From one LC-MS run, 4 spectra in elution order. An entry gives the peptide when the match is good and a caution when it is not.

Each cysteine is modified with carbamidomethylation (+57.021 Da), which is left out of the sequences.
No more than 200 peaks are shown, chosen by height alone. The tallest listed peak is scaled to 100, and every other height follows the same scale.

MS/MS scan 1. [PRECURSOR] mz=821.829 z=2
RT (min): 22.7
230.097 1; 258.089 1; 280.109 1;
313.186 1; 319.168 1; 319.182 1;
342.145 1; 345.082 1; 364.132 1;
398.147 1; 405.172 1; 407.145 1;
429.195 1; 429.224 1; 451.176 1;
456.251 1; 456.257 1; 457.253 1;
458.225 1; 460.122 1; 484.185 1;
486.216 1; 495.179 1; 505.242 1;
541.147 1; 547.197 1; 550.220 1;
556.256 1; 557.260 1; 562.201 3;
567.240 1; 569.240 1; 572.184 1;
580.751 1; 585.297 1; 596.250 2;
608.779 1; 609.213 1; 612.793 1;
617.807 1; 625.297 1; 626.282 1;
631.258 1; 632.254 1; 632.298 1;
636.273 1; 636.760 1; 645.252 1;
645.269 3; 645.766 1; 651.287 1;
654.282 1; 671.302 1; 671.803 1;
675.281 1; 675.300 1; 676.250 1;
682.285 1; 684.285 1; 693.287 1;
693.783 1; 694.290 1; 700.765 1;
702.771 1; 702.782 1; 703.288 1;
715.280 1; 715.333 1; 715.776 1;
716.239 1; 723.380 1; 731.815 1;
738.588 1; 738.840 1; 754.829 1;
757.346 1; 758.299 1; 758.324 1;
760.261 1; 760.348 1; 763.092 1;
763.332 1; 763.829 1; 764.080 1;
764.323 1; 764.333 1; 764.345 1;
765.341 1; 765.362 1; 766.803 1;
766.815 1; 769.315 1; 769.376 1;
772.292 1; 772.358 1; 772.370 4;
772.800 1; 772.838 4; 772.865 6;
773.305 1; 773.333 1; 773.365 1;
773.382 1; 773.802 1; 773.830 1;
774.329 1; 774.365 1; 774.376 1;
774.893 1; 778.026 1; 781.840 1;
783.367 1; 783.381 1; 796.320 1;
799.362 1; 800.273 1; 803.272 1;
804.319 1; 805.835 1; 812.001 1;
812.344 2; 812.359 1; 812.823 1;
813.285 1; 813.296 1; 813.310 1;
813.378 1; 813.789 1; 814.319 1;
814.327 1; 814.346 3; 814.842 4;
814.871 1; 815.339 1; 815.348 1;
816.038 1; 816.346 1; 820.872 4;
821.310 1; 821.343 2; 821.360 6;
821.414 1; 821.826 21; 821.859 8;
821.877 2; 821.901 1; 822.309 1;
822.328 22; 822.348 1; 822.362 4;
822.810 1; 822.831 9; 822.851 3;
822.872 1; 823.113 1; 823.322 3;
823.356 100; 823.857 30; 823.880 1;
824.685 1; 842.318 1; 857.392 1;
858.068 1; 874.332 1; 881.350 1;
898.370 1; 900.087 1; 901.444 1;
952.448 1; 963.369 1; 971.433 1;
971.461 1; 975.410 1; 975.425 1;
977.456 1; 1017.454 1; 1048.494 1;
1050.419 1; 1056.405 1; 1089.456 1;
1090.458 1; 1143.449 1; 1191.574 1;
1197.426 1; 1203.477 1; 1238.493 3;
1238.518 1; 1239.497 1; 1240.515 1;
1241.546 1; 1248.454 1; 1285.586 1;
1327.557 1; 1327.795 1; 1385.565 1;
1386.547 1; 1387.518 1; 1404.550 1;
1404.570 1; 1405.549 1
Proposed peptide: not identified

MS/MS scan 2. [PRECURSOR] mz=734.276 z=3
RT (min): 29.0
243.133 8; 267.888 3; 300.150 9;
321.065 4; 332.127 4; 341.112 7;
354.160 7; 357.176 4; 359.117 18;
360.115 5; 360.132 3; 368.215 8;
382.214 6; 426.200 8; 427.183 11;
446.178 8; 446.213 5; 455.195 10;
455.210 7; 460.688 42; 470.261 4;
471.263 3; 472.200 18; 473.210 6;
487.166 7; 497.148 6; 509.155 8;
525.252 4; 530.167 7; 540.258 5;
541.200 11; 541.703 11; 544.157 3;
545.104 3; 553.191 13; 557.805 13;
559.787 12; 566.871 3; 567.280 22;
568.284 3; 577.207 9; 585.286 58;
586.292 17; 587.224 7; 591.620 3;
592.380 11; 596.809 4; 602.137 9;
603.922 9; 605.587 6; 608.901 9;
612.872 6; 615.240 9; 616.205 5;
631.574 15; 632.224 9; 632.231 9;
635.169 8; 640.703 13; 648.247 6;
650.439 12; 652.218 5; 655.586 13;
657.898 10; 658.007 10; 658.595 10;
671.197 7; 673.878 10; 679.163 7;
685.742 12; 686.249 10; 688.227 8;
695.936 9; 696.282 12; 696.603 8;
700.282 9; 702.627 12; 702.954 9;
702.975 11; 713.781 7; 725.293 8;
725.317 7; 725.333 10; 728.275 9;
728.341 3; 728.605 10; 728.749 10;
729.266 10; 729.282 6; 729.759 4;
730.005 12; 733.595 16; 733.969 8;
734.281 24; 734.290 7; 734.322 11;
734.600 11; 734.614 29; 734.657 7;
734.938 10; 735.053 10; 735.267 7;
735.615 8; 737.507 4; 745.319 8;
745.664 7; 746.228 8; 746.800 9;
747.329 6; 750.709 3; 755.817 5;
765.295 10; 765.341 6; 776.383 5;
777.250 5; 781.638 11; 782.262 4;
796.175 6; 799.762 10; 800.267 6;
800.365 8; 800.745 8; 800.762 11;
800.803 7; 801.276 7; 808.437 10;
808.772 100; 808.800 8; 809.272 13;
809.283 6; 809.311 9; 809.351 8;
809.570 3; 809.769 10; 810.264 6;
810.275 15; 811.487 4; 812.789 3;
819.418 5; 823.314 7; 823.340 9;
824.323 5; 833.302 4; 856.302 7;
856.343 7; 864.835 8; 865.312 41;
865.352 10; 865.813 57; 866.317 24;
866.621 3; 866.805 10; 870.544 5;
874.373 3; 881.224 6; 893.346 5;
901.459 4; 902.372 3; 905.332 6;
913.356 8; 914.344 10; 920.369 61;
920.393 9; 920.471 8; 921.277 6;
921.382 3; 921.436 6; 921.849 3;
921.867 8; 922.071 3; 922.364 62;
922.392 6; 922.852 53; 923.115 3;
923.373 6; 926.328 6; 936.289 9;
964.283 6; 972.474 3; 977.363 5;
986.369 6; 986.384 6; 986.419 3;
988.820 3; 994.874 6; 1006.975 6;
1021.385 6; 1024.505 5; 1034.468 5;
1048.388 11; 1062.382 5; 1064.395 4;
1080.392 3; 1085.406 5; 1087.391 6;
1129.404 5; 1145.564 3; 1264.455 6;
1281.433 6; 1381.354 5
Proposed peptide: DGGELLCCDTCPSSY[Phospho]HIH
ID confidence: favoured, 80%
Fragment ions: y6 823.31 | y7 920.37 | y7 2+ 460.69 | y8 1080.39 | y11 2+ 728.75 | y12 2+ 808.77 | y13 2+ 865.31 | y14 2+ 921.87 | y15 2+ 986.37 | y17 3+ 695.94 | b4 359.12 | b5 472.20 | b6 585.29 | b7 745.32 | b11 1281.43 | y7-H2O 902.37 | y8-H2O 1062.38 | y12-H2O 2+ 799.76 | y13-H2O 2+ 856.30 | y15-H2O 2+ 977.36 | b4-H2O 341.11 | b6-H2O 567.28 | precursor-H2O 3+ 728.28 | precursor 3+ 734.28 | int. GGEL 357.18 | int. PSSY[Phospho]H 652.22 | int. PSSY[Phospho]HI 765.30 | b6-H2O 13C 568.28 | b6 13C 586.29 | precursor-H2O 3+ 13C 728.61 | y12-H2O 2+ 13C 800.27 | y12-H2O 2+ 13C2 800.76 | y12 2+ 13C 809.27 | y6 13C 824.32 | y13 2+ 13C 865.81 | y13 2+ 13C2 866.32

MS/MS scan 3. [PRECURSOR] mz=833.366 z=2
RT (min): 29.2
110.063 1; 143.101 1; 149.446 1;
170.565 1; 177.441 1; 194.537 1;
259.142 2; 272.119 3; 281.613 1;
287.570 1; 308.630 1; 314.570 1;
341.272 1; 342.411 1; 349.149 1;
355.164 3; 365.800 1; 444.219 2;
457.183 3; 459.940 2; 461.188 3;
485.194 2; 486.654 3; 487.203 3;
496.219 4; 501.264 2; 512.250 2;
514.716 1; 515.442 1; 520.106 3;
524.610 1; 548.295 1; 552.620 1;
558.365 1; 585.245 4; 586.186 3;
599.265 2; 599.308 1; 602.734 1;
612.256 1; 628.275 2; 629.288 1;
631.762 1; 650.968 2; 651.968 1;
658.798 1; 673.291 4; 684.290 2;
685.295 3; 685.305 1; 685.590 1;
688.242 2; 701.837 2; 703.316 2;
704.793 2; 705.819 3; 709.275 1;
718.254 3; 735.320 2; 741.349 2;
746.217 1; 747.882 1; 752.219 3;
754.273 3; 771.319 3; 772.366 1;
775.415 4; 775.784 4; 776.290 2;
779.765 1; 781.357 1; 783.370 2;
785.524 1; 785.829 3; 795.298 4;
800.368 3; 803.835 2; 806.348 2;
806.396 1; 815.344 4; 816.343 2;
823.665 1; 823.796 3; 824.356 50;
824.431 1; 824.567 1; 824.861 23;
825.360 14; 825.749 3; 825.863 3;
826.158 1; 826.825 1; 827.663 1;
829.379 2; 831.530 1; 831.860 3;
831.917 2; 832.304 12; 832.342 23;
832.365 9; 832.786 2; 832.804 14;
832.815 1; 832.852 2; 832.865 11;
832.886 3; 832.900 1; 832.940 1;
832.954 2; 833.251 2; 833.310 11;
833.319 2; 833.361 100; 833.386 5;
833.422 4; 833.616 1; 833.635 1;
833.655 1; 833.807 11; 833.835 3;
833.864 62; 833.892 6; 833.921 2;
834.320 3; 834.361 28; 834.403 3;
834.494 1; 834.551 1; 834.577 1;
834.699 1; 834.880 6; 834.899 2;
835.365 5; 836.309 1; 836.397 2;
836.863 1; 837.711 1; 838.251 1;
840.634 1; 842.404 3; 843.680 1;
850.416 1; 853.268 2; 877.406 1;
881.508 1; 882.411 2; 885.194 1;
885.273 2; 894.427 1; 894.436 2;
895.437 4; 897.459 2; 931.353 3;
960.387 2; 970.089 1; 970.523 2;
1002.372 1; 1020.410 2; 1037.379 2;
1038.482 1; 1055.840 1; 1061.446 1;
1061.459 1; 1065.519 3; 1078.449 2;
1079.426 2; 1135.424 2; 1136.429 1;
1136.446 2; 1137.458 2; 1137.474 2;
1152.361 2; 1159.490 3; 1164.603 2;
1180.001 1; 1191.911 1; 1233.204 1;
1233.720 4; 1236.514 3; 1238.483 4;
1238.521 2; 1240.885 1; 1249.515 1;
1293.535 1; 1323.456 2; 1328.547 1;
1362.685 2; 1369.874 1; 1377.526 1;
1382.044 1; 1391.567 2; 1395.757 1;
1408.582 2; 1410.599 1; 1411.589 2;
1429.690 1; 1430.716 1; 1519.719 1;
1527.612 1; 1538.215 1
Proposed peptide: EKN[Deamidated]GVY[Phospho]ISEENFR
ID confidence: outside chance, 30%
Fragment ions: y6 781.36 | y7 894.44 | y8 1137.47 | y9 1236.51 | y10 1293.54 | y11 1408.58 | y11 2+ 704.79 | y7-NH3 877.41 | y11-NH3 1391.57 | b3-H2O 355.16 | b6-H2O 754.27 | precursor-H2O 2+ 824.36 | precursor 2+ 833.36 | precursor-H2O 2+ 13C 824.86 | precursor-H2O 2+ 13C2 825.36 | precursor-H2O 2+ 13C3 825.86

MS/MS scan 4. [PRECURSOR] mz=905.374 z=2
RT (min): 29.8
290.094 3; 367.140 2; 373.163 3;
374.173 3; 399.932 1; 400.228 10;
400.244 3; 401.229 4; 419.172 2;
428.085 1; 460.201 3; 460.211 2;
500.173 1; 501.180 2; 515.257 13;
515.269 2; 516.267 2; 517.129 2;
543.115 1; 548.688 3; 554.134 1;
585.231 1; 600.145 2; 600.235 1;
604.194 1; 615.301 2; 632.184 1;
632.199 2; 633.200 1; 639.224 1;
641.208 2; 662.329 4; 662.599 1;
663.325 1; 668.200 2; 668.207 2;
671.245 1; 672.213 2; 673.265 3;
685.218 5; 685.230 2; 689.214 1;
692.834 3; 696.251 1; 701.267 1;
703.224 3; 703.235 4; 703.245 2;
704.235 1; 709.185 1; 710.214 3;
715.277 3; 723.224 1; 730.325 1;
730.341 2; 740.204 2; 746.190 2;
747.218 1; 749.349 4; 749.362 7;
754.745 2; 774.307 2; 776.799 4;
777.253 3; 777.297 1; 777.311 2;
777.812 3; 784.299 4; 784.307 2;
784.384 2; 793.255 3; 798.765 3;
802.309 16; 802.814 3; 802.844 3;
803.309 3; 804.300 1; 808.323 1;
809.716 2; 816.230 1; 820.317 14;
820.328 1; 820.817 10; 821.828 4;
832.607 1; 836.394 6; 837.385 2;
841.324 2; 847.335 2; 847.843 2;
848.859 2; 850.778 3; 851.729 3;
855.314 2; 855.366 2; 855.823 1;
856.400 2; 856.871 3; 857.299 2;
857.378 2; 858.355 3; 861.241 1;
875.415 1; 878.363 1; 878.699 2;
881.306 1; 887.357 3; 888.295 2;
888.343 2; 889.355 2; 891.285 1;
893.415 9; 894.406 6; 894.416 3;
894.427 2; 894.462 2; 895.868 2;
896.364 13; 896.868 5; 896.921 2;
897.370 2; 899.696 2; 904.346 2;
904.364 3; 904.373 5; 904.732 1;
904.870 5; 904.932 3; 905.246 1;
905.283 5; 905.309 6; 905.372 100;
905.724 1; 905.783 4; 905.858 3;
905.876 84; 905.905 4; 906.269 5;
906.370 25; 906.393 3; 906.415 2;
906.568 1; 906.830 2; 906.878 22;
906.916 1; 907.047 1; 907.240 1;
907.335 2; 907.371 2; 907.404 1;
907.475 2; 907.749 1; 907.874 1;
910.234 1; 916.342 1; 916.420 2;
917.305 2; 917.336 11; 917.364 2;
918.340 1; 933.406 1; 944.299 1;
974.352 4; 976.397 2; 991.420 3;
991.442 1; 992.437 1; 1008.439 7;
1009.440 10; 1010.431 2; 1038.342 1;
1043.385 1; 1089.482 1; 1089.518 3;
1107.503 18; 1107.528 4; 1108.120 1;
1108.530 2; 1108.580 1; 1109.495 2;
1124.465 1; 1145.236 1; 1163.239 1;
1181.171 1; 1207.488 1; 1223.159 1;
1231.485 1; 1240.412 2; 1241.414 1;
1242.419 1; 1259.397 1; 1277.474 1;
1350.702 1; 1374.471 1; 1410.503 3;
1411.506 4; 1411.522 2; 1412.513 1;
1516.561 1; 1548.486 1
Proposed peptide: GISDSY[Phospho]VDGSSFDPQR
ID confidence: secure, 99%
Share of listed intensity explained: 40%
Bond coverage: 11 of 15
Species: Homo sapiens
Fragment ions: y3 400.23 | y4 515.26 | y5 662.33 | y6 749.36 | y7 836.39 | y8 893.42 | y9 1008.44 | y10 1107.50 | y13 2+ 776.80 | y14 2+ 820.32 | b5 460.20 | b6 703.24 | b7 802.31 | b8 917.34 | b9 974.35 | b13 1410.50 | y8-H2O 875.42 | y9-NH3 991.42 | y10-H2O 1089.48 | b6-H2O 685.22 | b7-H2O 784.30 | b10-H2O 1043.39 | b12-H2O 1277.47 | a7 774.31 | precursor-H2O 2+ 896.36 | precursor 2+ 905.37 | y3 13C 401.23 | b6 13C 704.24 | y13 2+ 13C 777.30 | b7 13C 803.31 | y14 2+ 13C 820.82 | y8 13C 894.42 | precursor-H2O 2+ 13C 896.87 | precursor-H2O 2+ 13C2 897.37 | b8 13C 918.34 | b13 13C 1411.51 | b13 13C2 1412.51

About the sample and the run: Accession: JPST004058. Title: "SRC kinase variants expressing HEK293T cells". This sample is of Homo sapiens origin. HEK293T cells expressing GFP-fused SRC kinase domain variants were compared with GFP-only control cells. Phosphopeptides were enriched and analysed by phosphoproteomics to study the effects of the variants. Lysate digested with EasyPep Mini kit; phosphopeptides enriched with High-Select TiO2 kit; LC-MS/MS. Sample conditions: strain: HEK293T; material: cell lysate; extract: TiO2 phosphopeptide enrichment. Digested with trypsin.